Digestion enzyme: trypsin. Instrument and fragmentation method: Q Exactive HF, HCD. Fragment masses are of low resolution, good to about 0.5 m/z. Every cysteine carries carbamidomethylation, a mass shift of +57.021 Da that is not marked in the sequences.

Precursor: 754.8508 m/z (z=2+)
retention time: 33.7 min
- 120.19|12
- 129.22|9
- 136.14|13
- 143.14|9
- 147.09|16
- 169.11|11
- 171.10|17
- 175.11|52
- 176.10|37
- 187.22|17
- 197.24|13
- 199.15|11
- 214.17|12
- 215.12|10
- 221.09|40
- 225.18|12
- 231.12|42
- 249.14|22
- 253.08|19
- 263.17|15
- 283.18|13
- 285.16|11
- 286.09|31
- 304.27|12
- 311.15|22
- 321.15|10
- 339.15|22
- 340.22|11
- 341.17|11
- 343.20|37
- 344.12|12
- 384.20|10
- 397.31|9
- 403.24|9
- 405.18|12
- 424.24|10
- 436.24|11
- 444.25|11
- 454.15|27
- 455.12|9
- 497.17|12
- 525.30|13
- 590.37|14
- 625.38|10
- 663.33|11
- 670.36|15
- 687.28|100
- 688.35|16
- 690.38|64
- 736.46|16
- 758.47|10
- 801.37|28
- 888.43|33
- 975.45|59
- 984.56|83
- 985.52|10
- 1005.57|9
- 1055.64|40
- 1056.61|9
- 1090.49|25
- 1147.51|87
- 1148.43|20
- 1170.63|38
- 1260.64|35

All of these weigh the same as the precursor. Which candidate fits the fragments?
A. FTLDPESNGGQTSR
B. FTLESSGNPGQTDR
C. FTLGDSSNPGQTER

FTLGDSSNPGQTER, labeled C. b and y ions matched: 5 for A, 4 for B and 13 for C.

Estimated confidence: 99%
Assigned peaks: 175.11 is y1; 221.09 is a2; 231.12 is b2-H2O; 249.14 is b2; 304.27 is y2; 405.18 is y3; 590.37 is y5; 670.36 is y6-NH3; 687.28 is y6; 688.35 is y6 iso1; 690.38 is b7-H2O; 801.37 is y7; 888.43 is y8; 975.45 is y9; 1090.49 is y10; 1147.51 is y11; 1148.43 is y11 iso1; 1260.64 is y12